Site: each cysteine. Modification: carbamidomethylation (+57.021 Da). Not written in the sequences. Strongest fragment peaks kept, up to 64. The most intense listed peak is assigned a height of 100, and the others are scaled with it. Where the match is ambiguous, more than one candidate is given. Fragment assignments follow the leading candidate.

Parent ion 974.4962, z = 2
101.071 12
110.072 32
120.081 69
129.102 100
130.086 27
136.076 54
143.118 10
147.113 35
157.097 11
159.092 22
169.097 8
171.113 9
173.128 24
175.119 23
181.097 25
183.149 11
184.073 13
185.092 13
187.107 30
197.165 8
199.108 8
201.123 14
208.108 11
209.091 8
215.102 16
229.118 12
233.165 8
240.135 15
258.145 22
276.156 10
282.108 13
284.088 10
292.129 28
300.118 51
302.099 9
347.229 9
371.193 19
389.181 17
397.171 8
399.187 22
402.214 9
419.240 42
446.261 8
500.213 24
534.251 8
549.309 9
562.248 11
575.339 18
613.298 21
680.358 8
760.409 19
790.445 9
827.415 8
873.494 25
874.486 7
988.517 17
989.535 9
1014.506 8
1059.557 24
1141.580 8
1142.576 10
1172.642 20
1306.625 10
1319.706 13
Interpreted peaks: 175.119 y1 +R, 419.240 y3 +PF, 760.409 y7, 873.494 y8 +I, 988.517 y9 +D, 1059.557 y10 +A, 1172.642 y11 +L, 1319.706 y12 +F, 215.102 b2 +DV, 402.214 y3-NH3, 187.107 a2, 284.088 internal EGD-H2O, 302.099 internal EGD, 101.071 immonium Q, 120.081 immonium F
Matches: {"DVEGDLFLADIGQGVPFR": "99%"}
Molecular formula: C88H134N22O28
Monoisotopic mass: 1946.9738 Da
Precursor error: +2.1 ppm
Cleavages seen: 9 of 17
Protein match: Methyltransferase (NCU00777, Q7SFV3)

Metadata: This one is from Neurospora crassa. Experimental condition: strain: FGSC 2489; genotype: wild type; medium: Vogel's salts, pre-grown on 2% sucrose; treatment: glucomannodextrins; dose: 2 mM; time: 2 minute. The digest was prepared with trypsin. The mass spectrometer was Q Exactive.